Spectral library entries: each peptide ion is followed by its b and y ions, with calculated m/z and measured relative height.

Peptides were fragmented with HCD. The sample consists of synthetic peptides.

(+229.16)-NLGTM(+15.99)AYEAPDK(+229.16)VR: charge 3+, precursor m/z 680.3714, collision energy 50
175.119 630 y1; 274.187 80 y2; 316.226 730 y3^2+; 344.213 1000 b1; 422.266 90 y5^2+; 457.297 360 b2
457.785 130 y6^2+; 514.319 460 b3; 522.306 10 y7^2+; 603.838 20 y8^2+; 615.366 520 b4; 631.445 260 y3
639.356 30 y9^2+; 746.472 30 y4; 762.402 70 b5; 763.398 20 y11^2+; 833.439 30 b6; 843.525 240 y5
914.562 170 y6; 1043.605 80 y7; 1206.668 60 y8; 1277.705 30 y9

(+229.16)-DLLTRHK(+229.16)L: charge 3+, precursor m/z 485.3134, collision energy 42
132.102 210 y1; 313.713 380 y3^2+; 345.197 1000 b1; 414.761 390 b5^2+; 442.287 150 y5^2+; 458.281 970 b2
483.290 330 b6^2+; 489.360 870 y2; 498.829 260 y6^2+; 555.371 700 y7^2+; 571.365 740 b3; 626.419 620 y3
672.413 260 b4

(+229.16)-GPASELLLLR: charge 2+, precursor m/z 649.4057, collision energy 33
175.119 1000 y1; 287.192 490 b1; 288.203 80 y2; 401.287 40 y3; 455.282 80 b3; 506.314 80 y9^2+
514.371 30 y4; 542.314 50 b4; 627.455 270 y5; 671.356 440 b5; 784.440 360 b6; 843.530 50 y7
897.524 360 b7; 1010.608 250 b8; 1011.620 300 y9; 1123.692 140 b9

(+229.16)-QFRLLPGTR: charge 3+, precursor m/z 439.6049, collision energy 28
120.081 20 immonium F; 175.119 450 y1; 215.624 230 y4^2+; 331.203 550 b3^2+; 333.188 60 y3; 358.229 160 b1
387.745 130 b4^2+; 430.241 1000 y4; 444.287 410 b5^2+; 480.293 60 y8^2+; 492.813 30 b6^2+; 505.297 90 b2
521.324 350 b7^2+; 543.325 180 y5; 571.848 540 b8^2+; 656.409 180 y6

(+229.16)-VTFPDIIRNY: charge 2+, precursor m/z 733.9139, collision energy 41
182.081 20 y1; 296.124 50 y2; 329.239 350 b1; 430.286 320 b2; 452.225 60 y3; 565.309 60 y4
577.355 390 b3; 586.355 80 b8^2+; 643.377 20 b9^2+; 674.407 10 b4; 678.393 610 y5; 789.434 1000 b5
793.420 40 y6; 890.473 200 y7; 902.518 220 b6; 1015.603 60 b7; 1037.542 80 y8; 1138.589 180 y9

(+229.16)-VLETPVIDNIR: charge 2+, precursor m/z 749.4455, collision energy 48
175.119 940 y1; 288.203 200 y2; 329.239 990 b1; 402.246 1000 y3; 442.323 420 b2; 517.273 80 y4
571.365 590 b3; 630.357 50 y5; 672.413 430 b4; 729.425 20 y6; 769.466 30 b5; 826.478 100 y7
868.534 90 b6; 927.526 40 y8; 1056.568 20 y9; 1096.645 20 b8; 1169.652 40 y10

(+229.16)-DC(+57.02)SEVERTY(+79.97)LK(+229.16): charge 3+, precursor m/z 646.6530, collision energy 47
345.197 690 b1; 376.276 850 y1; 489.360 440 y2; 495.273 80 y5^2+; 505.228 390 b2; 553.261 110 b7^2+
592.260 430 b3; 603.785 30 b8^2+; 609.328 20 y7^2+; 721.302 1000 b4; 732.389 110 y3; 820.371 300 b5
833.437 140 y4; 949.413 140 b6

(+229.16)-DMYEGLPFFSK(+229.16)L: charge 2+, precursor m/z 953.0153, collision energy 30
345.197 240 b1; 476.238 190 b2; 489.360 100 y2; 576.392 140 y3; 639.301 130 b3; 723.460 90 y4
768.344 290 b4; 825.365 220 b5; 887.468 470 b11^2+; 938.449 710 b6; 967.581 1000 y6; 1080.666 80 y7
1137.687 210 y8; 1182.570 80 b8; 1266.729 80 y9; 1429.793 70 y10; 1560.833 60 y11

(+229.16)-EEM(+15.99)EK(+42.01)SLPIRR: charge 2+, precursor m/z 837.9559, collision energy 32
175.119 1000 y1; 331.220 70 y2; 359.213 140 b1; 456.293 20 y7^2+; 488.255 150 b2; 541.357 80 y4
594.332 30 y9^2+; 654.441 40 y5; 658.853 60 y10^2+; 741.473 40 y6; 750.900 130 b10^2+; 764.333 40 b4
911.578 60 y7; 934.439 20 b5; 1021.471 30 b6; 1040.621 20 y8; 1134.555 20 b7; 1344.692 20 b9
1500.793 60 b10

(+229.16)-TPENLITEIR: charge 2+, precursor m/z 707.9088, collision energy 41
175.119 760 y1; 288.203 1000 y2; 331.218 670 b1; 417.246 70 y3; 518.293 130 y4; 557.313 210 b3
631.377 100 y5; 671.356 700 b4; 744.461 90 y6; 784.440 460 b5; 858.504 230 y7; 897.524 110 b6
987.547 90 y8; 998.572 70 b7; 1084.600 610 y9; 1127.615 50 b8

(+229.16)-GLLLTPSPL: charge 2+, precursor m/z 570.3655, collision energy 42
132.102 10 y1; 229.155 1000 y2; 287.192 80 b1; 316.187 50 y3; 400.276 350 b2; 413.239 20 y4
513.360 620 b3; 626.444 450 b4; 727.492 250 b5; 911.576 30 b7

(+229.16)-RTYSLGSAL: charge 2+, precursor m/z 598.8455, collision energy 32
132.102 180 y1; 203.139 270 y2; 290.171 40 y3; 347.193 30 y4; 369.211 70 b4^2+; 386.271 40 b1
425.753 120 b5^2+; 454.264 180 b6^2+; 460.277 10 y5; 487.319 10 b2; 497.780 850 b7^2+; 533.298 1000 b8^2+
650.382 20 b3; 737.414 40 b4; 850.498 60 b5; 907.520 100 b6; 994.552 130 b7; 1065.589 70 b8

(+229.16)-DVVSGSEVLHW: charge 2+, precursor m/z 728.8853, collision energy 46
205.097 60 y1; 342.156 260 y2; 345.197 990 b1; 444.266 930 b2; 543.334 850 b3; 630.366 400 b4
687.387 430 b5; 774.419 670 b6; 903.462 1000 b7; 1002.531 160 b8